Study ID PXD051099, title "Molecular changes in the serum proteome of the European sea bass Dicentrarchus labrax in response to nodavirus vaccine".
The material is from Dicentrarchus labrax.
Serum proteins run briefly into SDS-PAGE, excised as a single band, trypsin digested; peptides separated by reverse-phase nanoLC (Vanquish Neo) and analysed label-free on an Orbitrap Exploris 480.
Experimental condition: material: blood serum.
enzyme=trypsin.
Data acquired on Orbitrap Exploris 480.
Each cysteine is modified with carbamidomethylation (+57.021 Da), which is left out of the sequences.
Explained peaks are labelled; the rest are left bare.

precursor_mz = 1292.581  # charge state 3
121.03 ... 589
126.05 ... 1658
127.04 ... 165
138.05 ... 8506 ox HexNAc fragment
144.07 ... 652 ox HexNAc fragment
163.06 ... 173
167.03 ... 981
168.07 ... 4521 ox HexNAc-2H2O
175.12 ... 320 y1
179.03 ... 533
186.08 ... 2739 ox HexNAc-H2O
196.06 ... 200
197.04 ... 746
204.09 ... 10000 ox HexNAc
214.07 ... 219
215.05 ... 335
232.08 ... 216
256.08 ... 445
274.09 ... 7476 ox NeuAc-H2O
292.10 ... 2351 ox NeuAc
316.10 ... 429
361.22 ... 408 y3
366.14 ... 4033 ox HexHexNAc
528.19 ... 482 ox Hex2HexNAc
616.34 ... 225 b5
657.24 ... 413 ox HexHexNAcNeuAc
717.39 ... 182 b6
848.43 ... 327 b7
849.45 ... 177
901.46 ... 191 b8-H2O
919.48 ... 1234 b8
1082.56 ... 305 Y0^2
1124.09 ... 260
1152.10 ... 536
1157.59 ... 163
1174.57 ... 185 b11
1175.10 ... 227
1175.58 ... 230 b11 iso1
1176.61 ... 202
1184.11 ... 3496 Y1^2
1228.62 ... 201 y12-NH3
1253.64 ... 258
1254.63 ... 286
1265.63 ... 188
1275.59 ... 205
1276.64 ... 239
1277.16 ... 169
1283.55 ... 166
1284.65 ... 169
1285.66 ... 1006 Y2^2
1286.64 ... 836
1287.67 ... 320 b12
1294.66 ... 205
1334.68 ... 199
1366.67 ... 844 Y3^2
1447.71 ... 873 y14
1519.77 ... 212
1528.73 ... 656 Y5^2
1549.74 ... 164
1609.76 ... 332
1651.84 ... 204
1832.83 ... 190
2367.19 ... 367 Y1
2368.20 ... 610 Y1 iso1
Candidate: KTLSWTMAPSALGVM[+15.9949]N[+1710.5977]VSVR as its M+1 isotope
Estimated confidence: 0.90
PTMs: oxidation on M15 and an N-glycan of composition HexNAc3Hex5NeuAc1 on N16
Formula: C159H264N30O76S2
Monoisotopic mass: 3873.7157 Da
Share of listed intensity explained: 81%
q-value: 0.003
Neutral mass: 3874.721 Da (M+1 peak)
Order not fixed by the main ion series: K1-W5, P9-A11, G13-V17, S18-V19